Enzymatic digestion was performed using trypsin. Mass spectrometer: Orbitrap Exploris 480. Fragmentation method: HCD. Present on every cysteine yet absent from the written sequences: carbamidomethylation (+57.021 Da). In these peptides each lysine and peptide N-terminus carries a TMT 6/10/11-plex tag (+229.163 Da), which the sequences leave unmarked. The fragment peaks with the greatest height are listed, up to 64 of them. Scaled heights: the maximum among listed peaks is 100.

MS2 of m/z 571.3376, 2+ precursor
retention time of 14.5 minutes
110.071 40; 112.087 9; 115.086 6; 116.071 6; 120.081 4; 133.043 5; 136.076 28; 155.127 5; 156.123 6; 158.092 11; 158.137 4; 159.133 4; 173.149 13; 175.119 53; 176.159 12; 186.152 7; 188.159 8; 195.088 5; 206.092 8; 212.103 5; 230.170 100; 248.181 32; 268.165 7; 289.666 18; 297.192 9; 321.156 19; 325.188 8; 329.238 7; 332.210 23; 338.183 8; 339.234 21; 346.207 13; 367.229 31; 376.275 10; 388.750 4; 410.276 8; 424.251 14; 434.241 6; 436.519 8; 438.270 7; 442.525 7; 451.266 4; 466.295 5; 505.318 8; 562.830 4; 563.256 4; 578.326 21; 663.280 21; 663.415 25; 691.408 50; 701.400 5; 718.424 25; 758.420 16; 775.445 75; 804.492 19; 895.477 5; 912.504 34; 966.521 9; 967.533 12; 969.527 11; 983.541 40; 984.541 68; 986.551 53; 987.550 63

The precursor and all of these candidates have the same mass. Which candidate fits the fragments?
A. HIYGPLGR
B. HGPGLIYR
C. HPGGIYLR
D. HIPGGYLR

B.

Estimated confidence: 99%
Labelled peaks:
m/z 175.119: y1
m/z 338.183: y2
m/z 451.266: y3
m/z 718.424: y6
m/z 775.445: y7
m/z 367.229: b1
m/z 424.251: b2
m/z 578.326: b4
m/z 289.666: b4²⁺
m/z 691.408: b5
m/z 346.207: b5²⁺
m/z 804.492: b6
m/z 158.092: y1-NH3
m/z 321.156: y2-NH3
m/z 434.241: y3-NH3
m/z 701.400: y6-NH3
m/z 758.420: y7-NH3
m/z 339.234: a1
m/z 663.415: a5
m/z 212.103: GPG internal
m/z 268.165: PGL internal
m/z 325.188: GPGL internal
m/z 110.071: immonium H
m/z 112.087: immonium R-NH3
m/z 136.076: immonium Y
m/z 230.170: cleaved tag